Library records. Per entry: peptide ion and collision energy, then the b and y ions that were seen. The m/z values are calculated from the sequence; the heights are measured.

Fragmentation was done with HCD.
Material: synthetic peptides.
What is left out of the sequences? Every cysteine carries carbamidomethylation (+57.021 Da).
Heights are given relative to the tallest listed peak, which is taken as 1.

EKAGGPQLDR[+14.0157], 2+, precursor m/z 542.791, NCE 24
189.135 [0.160] y1
258.145 [0.120] b2
304.162 [0.040] y2
321.682 [0.010] y5++
329.182 [0.240] b3
386.203 [0.050] b4
414.222 [0.040] y8++
417.246 [0.040] y3
443.225 [0.040] b5
478.270 [0.320] y9++
642.357 [0.210] y5
699.378 [0.160] y6
756.400 [0.480] y7
827.437 [1.000] y8
896.447 [0.090] b9

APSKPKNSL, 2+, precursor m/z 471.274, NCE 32
132.102 [0.040] y1
169.097 [0.180] b2
219.134 [0.110] y2
256.129 [0.050] b3
333.177 [0.030] y3
343.713 [0.020] y6++
362.211 [0.030] b7++
384.224 [0.060] b4
387.229 [0.040] y7++
405.727 [0.050] b8++
435.756 [1.000] y8++
461.272 [0.050] y4
558.325 [0.770] y5
609.372 [0.030] b6
686.420 [0.150] y6
723.415 [0.030] b7
773.452 [0.500] y7
810.447 [0.020] b8
870.504 [0.110] y8

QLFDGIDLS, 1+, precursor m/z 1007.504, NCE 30
219.134 [0.086] y2
242.150 [1.000] b2
389.218 [0.628] b3
504.245 [0.271] b4
561.267 [0.643] b5
674.351 [0.271] b6
766.362 [0.129] y7
789.378 [0.514] b7
902.462 [0.229] b8

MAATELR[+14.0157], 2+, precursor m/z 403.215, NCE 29
189.135 [0.110] y1
203.085 [0.290] b2
274.122 [0.060] b3
302.219 [0.260] y2
431.261 [0.100] y3
532.309 [0.290] y4
603.346 [1.000] y5
674.383 [0.810] y6

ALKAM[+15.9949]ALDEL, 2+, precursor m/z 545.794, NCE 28
132.102 [1.000] y1
185.128 [0.402] b2
261.145 [0.228] y2
301.670 [0.065] b6++
313.223 [0.054] b3
358.212 [0.065] b7++
376.171 [0.207] y3
384.261 [0.109] b4
415.726 [0.380] b8++
480.247 [0.196] b9++
489.255 [0.043] y4
531.296 [0.424] b5
560.293 [0.054] y5
602.333 [0.283] b6
707.328 [0.011] y6
715.417 [0.435] b7
778.365 [0.033] y7
830.444 [0.554] b8
906.460 [0.239] y8
959.487 [0.446] b9
1019.544 [0.011] y9

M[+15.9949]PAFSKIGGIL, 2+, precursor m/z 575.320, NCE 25
132.102 [0.380] y1
245.095 [0.800] b2
245.186 [0.090] y2
316.133 [0.540] b3
359.229 [0.060] y4
453.231 [0.080] b9++
463.201 [0.260] b4
472.313 [0.050] y5
501.803 [0.410] y10++
509.773 [1.000] b10++
550.233 [0.060] b5
600.408 [0.150] y6
678.328 [0.050] b6
687.440 [0.660] y7
791.412 [0.080] b7
834.508 [0.910] y8
848.433 [0.030] b8
905.545 [0.560] y9
1002.598 [0.240] y10
1018.539 [0.140] b10